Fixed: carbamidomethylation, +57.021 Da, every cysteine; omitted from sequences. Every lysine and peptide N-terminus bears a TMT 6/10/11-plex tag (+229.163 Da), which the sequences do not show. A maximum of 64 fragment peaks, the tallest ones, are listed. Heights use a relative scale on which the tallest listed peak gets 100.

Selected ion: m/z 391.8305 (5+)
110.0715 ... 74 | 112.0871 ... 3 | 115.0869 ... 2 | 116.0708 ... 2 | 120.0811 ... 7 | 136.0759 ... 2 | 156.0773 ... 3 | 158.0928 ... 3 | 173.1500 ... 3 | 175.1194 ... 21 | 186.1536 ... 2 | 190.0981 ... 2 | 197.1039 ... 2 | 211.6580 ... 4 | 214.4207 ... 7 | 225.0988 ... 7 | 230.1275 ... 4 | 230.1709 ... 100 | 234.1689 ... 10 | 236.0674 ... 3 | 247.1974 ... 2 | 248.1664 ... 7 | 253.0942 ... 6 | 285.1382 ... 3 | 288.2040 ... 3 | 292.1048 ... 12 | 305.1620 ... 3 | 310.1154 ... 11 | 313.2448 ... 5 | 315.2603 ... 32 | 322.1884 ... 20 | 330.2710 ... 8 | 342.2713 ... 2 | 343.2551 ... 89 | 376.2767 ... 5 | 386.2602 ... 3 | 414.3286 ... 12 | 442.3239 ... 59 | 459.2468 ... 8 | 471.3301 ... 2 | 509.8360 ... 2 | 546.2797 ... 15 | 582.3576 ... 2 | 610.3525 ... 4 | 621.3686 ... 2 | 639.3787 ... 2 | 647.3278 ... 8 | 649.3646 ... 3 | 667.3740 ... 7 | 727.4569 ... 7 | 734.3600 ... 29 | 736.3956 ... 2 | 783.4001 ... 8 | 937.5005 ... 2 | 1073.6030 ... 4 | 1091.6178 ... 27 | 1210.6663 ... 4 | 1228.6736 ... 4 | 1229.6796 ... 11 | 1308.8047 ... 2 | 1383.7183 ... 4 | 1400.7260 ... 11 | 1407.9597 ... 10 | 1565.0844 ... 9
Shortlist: {"LVIGDHKSTSHFR": "99%"}
Elemental formula: C82[13C]8H145N23[15N]2O23
Theoretical neutral mass: 1954.1154 Da
Share of listed intensity explained: 80%
Bonds covered: 11 of 12
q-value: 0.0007
Protein's organism: Homo sapiens
Residues the ladder does not order: G4-D5
Fragment matches: 110.0715: Imm-H; 112.0871: Imm-R-NH3; 120.0811: Imm-F; 158.0928: y1-NH3; 175.1194: y1; 197.1039: int(SH-CO); 225.0988: int(SH); 230.1275: y3++; 230.1709: whole tag; 253.0942: int(DH); 305.1620: y2-NH3; 310.1154: int(GDH); 315.2603: a1; 322.1884: y2; 343.2551: b1; 414.3286: a2; 442.3239: b2; 459.2468: y3; 546.2797: y4; 582.3576: int(HKS); 610.3525: int(DHK); 647.3278: y5; 667.3740: int(GDHK); 727.4569: b5; 734.3600: y6; 1073.6030: y7-H2O; 1091.6178: y7; 1210.6663: y8-H2O; 1228.6736: y8; 1308.8047: b8; 1400.7260: y10

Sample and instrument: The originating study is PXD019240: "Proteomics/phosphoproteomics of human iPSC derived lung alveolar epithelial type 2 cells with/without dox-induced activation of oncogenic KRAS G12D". The biological source of the sample is Homo sapiens. The sample: strain: iPSC line with NKX2-1 GFP and SFTPC tdTomato reporters; material: iPSC-derived alveolar epithelial type 2 cells; genotype: doxycycline-inducible KRAS G12D in AAVS1; extract: whole proteome; tmt mix: doxycycline vs vehicle. Protein digestion was performed with trypsin. These spectra were measured on Q Exactive HF-X. Fragment peaks have been charge-reduced to 1+ wherever their charge could be determined.